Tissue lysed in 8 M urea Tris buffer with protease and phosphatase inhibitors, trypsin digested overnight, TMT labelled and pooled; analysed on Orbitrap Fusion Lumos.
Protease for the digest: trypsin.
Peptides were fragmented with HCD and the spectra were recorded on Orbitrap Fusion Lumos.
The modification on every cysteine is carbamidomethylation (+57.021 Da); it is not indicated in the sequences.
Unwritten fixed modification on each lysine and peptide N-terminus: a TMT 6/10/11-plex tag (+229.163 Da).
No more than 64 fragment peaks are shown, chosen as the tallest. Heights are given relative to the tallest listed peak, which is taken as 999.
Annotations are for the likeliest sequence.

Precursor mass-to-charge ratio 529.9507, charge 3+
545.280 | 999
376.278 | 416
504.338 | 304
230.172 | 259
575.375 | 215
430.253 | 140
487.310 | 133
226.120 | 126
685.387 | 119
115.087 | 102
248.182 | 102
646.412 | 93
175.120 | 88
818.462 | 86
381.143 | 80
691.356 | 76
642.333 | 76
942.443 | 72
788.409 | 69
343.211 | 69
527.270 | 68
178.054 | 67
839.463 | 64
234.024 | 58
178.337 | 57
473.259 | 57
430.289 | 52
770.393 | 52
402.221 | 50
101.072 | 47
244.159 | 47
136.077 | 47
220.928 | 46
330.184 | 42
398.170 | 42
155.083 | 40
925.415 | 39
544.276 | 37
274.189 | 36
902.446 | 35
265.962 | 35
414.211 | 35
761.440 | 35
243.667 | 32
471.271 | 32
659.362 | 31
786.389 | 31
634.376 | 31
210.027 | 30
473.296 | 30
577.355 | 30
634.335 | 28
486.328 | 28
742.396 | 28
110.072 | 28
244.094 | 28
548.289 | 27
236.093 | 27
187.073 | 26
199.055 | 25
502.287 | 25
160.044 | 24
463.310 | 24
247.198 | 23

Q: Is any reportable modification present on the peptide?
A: No reportable modification.

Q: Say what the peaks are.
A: 376.278 [y1] | 504.338 [y2] | 575.375 [y3] | 646.412 [y4] | 761.440 [y5] | 818.462 [y6] | 430.253 [b2] | 545.280 [b3] | 642.333 [b4] | 770.393 [b5] | 942.443 [b7] | 486.328 [y2-H2O] | 487.310 [y2-NH3] | 244.159 [y2-NH3++] | 527.270 [b3-H2O] | 925.415 [b7-NH3] | 742.396 [a5] | 187.073 [internal DA] | 226.120 [internal PQ] | 244.094 [internal GDA] | 398.170 [internal DPQG] | 101.072 [immonium Q] | 230.172 [tag ion]

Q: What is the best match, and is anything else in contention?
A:
1. AEDPQGDAAQK	99%

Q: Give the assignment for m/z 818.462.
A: Ion y6 is the peak at m/z 818.462: the last 6 residues (GDAAQK), charge 1+.

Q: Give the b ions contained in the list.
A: b2, b3, b4, b5 and b7.

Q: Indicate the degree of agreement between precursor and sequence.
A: Theoretical m/z 529.9508; mass error -0.2 ppm.

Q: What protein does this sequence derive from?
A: Alpha-1-antitrypsin (SERPINA1, P01009, Homo sapiens), residues 24 to 34.